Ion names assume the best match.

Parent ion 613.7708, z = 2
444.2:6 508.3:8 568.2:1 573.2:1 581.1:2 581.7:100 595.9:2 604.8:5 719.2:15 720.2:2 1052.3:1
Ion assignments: no ion series assigned
Peptide matches: unknown
Measured neutral mass: 1225.527 Da

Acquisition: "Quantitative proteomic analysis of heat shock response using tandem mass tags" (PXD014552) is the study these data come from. Sample origin: Saccharomyces cerevisiae. The sample: run type: fraction series; method: TMT 2-plex, multinotch SPS-MS3, Orbitrap Fusion; fraction: fraction 7. MS2 resolution: low (0.5 m/z tolerance).